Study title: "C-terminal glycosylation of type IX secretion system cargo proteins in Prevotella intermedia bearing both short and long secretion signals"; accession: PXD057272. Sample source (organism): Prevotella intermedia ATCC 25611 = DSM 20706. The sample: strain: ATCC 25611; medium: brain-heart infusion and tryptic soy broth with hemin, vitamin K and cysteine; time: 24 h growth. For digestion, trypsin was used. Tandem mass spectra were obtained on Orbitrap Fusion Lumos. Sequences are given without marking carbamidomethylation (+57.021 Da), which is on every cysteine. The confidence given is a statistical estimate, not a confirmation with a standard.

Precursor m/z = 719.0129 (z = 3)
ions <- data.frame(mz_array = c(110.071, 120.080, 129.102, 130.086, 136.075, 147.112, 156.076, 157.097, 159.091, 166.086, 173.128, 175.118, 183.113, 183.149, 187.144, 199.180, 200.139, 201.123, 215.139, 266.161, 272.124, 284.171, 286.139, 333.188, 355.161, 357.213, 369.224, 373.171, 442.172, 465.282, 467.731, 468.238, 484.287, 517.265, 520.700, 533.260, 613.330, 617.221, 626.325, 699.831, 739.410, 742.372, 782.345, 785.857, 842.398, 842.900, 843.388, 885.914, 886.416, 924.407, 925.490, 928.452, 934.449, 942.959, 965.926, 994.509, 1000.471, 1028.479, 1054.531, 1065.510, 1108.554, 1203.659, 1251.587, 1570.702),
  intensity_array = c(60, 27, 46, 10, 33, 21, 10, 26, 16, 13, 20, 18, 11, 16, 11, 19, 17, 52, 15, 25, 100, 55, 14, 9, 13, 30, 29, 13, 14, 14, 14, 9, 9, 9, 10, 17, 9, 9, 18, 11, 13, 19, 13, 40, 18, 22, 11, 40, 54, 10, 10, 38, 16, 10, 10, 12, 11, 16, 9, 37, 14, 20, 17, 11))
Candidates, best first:
1. VGDISLGDFWHWEETVHK, 99%
Modified residues: none; Chemical formula: C100H139N25O29; Theoretical neutral mass: 2154.0171 Da; Intensity explained: 64%; Bond coverage: 15 of 17; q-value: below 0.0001; Residues the ladder does not order: G7-D8, T15-V16
Ion assignments:
110.07  immonium H
120.08  immonium F
129.10  a2
130.09  y1-17
147.11  y1
157.10  b2
159.09  immonium W
173.13  internal IS-28
183.11  internal IS-18
201.12  internal IS
266.16  y2-18
272.12  b3
284.17  y2
286.14  internal GDI
373.17  internal GDIS
484.29  y4
533.26  y8^2+
613.33  y5
699.83  y10^2+
742.37  y6
785.86  y12^2+
842.40  y13^2+
842.90  y13^2+ 13C
885.91  y14^2+
886.42  y14^2+ 13C
928.45  y7
1028.48  y17^2+
1065.51  y8
1251.59  y9
1570.70  y12